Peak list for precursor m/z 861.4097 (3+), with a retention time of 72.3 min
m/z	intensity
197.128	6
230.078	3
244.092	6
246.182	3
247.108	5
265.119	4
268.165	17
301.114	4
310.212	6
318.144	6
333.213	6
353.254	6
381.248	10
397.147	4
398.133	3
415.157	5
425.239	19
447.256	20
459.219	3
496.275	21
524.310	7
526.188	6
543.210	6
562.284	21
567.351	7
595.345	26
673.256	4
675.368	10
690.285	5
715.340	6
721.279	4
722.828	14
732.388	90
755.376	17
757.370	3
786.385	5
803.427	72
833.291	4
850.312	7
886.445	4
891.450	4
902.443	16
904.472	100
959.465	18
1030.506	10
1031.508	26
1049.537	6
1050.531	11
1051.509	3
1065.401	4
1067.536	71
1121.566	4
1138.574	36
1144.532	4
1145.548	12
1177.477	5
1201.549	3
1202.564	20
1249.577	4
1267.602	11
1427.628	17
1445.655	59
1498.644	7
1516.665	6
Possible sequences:
* APVLDVC(cam)FGANGNEAYTAGLDNSVK - 99%
Modifications: carbamidomethylation on C7
Elemental formula: C111H172N30O39S
Intensity explained: 71%
Bond coverage: 18 of 24
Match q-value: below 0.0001
Protein: Mitotic checkpoint protein BUB3 (SMACR_04766, A0A8S9A0V2)
Position in protein: 61-85
Measured neutral mass: 2581.207 Da
Assignments: int PV = 197.128, int DN = 230.078, int NE = 244.092, y2 = 246.182, int YT-18 = 247.108, int YT = 265.119, b3 = 268.165, int GNE = 301.114, int PVL = 310.212, y3 = 333.213, a4 = 353.254, b4 = 381.248, int NGNE = 415.157, int PVLD = 425.239, y4 = 447.256, b5 = 496.275, int PVLDV = 524.310, y5 = 562.284, a6 = 567.351, b6 = 595.345, y6 = 675.368, y7 = 732.388, b7 = 755.376, y8 = 803.427, b8 = 902.443, y9 = 904.472, b9 = 959.465, b10 = 1030.506, y10 = 1067.536, y11 = 1138.574, b14-17 = 1427.628

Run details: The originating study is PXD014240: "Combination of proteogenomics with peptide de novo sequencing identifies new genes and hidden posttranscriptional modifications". Sample origin: Sordaria macrospora. Sample details: strain: R19027 (wild type); genotype: wild type; genome: PRJNA391581; material: mycelium; time: 7 days; medium: BMM liquid medium; method: trypsin digestion, pH 8. Protein cleavage by trypsin.